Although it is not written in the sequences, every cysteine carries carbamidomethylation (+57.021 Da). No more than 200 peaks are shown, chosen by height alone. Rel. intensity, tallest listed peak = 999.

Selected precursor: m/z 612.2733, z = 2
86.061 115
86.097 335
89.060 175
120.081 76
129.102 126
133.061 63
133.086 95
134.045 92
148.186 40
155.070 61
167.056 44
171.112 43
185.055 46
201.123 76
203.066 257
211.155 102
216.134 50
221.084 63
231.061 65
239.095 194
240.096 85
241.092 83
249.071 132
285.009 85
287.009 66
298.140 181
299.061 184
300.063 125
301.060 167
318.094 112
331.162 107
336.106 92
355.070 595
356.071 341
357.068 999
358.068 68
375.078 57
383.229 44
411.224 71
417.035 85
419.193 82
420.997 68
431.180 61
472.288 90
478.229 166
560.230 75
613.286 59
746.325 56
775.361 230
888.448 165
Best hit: SKDFPAEISDD
Assignment confidence: near certain
Modified residues: none | Molecular formula: C52H78N12O22 | Error: -2.7 ppm | Explained intensity: 31% | Bonds covered: 7 of 10 | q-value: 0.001 | From protein: Uncharacterized protein (AWC38_SpisGene4534, A0A2B4SQ90) | Location: 226-236 | Organism: Stylophora pistillata | Neutral mass: 1222.532 Da | Order not shown by the fragments: S1-K2, P5-E7
Peaks accounted for:
m/z 86.10: L/I immonium
m/z 120.08: F immonium
m/z 134.05: y1
m/z 216.13: b2
m/z 231.06: y2-H2O
m/z 249.07: y2
m/z 298.14: internal PAE
m/z 318.09: y3-H2O
m/z 331.16: b3
m/z 336.11: y3
m/z 411.22: internal PAEI
m/z 431.18: y4-H2O
m/z 478.23: b4
m/z 560.23: y5-H2O
m/z 613.29: internal PAEISD
m/z 746.33: y7
m/z 775.36: b7
m/z 888.45: b8

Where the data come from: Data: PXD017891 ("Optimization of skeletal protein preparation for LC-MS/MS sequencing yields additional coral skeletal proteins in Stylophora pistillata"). Sample organism: Stylophora pistillata. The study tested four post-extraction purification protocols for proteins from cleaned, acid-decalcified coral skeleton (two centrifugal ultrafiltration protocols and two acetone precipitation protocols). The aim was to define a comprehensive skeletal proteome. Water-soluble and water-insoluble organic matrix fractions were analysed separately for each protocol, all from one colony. Oxidatively cleaned skeleton powder decalcified in 0.5 M acetic acid, lyophilized, then desalted on 3 kDa filters or precipitated with acetone; soluble and insoluble fractions separated; S-trap trypsin digestion; nanoAcquity C18 nanoLC, Orbitrap Fusion Lumos DDA with HCD. Sample details: material: skeleton organic matrix; extract: water-insoluble organic matrix (ISOM). Cleaved with trypsin. Spectra from Orbitrap Fusion Lumos.